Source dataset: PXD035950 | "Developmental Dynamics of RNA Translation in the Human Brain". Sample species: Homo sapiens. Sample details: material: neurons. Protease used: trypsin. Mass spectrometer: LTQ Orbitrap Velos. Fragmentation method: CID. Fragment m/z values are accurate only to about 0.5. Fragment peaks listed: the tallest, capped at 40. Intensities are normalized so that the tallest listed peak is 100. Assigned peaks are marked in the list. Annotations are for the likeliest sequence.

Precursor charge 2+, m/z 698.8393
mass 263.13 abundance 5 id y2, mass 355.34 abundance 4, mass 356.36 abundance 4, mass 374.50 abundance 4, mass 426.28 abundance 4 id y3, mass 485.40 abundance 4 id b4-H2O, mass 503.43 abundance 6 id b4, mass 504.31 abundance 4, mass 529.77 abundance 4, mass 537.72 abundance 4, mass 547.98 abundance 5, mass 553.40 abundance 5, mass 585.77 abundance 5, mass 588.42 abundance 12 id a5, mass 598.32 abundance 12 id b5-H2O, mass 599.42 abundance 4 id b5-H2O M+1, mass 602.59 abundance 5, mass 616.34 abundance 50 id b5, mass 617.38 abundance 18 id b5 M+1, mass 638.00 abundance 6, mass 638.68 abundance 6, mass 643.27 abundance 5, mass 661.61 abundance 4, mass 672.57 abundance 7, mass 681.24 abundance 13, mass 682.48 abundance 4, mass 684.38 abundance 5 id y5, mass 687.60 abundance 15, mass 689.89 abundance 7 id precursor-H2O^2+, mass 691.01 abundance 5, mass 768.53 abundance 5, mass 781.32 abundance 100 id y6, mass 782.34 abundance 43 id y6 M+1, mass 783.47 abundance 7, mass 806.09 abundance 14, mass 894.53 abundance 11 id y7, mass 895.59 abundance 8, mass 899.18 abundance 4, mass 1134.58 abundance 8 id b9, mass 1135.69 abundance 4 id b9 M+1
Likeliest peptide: LELFLPEEYPM(ox)
ID confidence: 95%
Runners-up: n/a
Calculated monoisotopic mass: 1395.6632 Da
Precursor mass error: +0.6 ppm
Share of listed intensity explained: 67%
Protein: Ubiquitin-conjugating enzyme E2 N (UBE2N, P61088)
Species: Homo sapiens
Residues the ladder does not order: L1-F4, P10-M11